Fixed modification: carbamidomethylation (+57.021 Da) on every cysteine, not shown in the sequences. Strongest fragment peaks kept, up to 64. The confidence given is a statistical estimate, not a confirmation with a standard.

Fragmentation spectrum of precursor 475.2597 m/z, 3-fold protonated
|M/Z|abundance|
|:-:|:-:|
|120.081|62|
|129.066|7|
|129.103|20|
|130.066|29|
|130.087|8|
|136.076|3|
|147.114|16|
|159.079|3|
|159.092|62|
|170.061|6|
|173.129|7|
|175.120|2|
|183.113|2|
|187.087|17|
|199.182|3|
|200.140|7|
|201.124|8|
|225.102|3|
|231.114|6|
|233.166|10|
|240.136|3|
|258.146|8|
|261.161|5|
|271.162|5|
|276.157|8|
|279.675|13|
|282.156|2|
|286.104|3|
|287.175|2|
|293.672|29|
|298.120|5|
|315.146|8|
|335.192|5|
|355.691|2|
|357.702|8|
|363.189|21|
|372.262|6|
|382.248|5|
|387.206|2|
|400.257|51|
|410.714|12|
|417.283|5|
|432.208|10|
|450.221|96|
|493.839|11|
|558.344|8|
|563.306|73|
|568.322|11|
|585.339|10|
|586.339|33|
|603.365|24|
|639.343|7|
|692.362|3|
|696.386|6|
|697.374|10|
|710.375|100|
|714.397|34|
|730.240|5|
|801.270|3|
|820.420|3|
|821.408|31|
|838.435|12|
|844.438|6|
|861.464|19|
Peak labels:
| m/z | ion |
|---|---|
| 147.11 | y1 +K |
| 276.16 | y2 +E |
| 363.19 | y3 +S |
| 450.22 | y4 +S |
| 563.31 | y5 +L |
| 282.16 | y5 2+ |
| 710.38 | y6 +F |
| 355.69 | y6 2+ |
| 838.44 | y7 +Q |
| 200.14 | b2 +KA |
| 287.18 | b3 +S |
| 400.26 | b4 +L |
| 586.34 | b5 +W |
| 293.67 | b5 2+ |
| 714.40 | b6 +Q |
| 357.70 | b6 2+ |
| 861.46 | b7 +F |
| 129.10 | y1-H2O |
| 130.09 | y1-NH3 |
| 258.15 | y2-H2O |
| 432.21 | y4-H2O |
| 692.36 | y6-H2O |
| 820.42 | y7-H2O |
| 821.41 | y7-NH3 |
| 410.71 | y7-H2O 2+ |
| 183.11 | b2-NH3 |
| 382.25 | b4-H2O |
| 568.32 | b5-H2O |
| 696.39 | b6-H2O |
| 697.37 | b6-NH3 |
| 844.44 | b7-NH3 |
| 372.26 | a4 |
| 558.34 | a5 |
| 159.08 | internal AS |
| 173.13 | internal SL-CO |
| 201.12 | internal SL |
| 233.17 | internal FL-CO |
| 261.16 | internal FL |
| 315.15 | internal WQ |
| 387.21 | internal SLW |
| 120.08 | Imm-F |
| 159.09 | Imm-W |
Assignment: KASLWQFLSSEK
How sure: high, 99%
Runners-up: none close
Share of listed intensity explained: 83%
Stretches of unproven order: K1-A2

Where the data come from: Organism(s): Homo sapiens. Protease used: trypsin. Which fragmentation method? HCD.